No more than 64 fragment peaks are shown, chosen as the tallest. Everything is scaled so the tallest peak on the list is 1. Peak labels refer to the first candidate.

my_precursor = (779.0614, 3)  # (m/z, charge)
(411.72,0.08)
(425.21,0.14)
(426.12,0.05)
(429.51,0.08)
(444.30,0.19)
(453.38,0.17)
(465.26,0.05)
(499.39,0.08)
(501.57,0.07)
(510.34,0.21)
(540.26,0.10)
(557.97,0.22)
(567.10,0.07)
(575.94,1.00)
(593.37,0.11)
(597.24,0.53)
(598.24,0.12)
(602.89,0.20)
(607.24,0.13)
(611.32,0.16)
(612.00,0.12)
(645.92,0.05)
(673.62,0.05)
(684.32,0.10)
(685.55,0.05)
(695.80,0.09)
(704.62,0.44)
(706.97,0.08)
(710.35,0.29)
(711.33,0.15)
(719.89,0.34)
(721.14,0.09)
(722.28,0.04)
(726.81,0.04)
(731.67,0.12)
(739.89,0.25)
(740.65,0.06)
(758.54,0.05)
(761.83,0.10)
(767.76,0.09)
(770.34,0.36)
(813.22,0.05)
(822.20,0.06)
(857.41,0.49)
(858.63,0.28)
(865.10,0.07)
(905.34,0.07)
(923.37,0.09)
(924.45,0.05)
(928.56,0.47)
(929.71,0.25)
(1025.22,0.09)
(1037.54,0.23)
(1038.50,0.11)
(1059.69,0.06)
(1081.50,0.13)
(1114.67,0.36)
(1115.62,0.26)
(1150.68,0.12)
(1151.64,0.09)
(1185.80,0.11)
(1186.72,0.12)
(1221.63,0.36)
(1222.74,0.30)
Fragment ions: 425.21 is y3; 540.26 is y4; 597.24 is y5; 710.35 is y6; 857.41 is y7; 429.51 is y7^2; 928.56 is y8; 1114.67 is y9; 557.97 is y9^2; 1185.80 is y10; 593.37 is y10^2; 706.97 is y12^2; 865.10 is y15^2; 607.24 is b3; 721.14 is b4; 822.20 is b5; 923.37 is b6; 1037.54 is b7; 1150.68 is b8; 575.94 is b8^2; 1221.63 is b9; 611.32 is b9^2; 704.62 is b10^2; 739.89 is b11^2; 1081.50 is b17^2; 905.34 is b6-H2O; 426.12 is y3 isotope; 598.24 is y5 isotope; 711.33 is y6 isotope; 722.28 is b4 isotope; 924.45 is b6 isotope; 929.71 is y8 isotope; 1038.50 is b7 isotope; 1115.62 is y9 isotope; 1151.64 is b8 isotope; 1222.74 is b9 isotope
Putative peptide: [TMT6plex]-DFDNTTNLAWAFLGDHLR
Chance of being right: 99%
Close rivals: none in contention
Modifications: a TMT 6/10/11-plex tag on the N-terminus; Error: +1.2 ppm; Explained intensity: 69%; Cleavages seen: 14 of 17; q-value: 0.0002; Species: Paratrimastix pyriformis; Neutral mass: 2334.162 Da

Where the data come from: The sample was obtained from Paratrimastix pyriformis. Conditions of this sample: material: cells; tmt channels: differential centrifugation subcellular fractions (LOPIT). Digestion of the proteins employed trypsin. Measured on Orbitrap Fusion (CID). Fragment masses are of low resolution, good to about 0.5 m/z.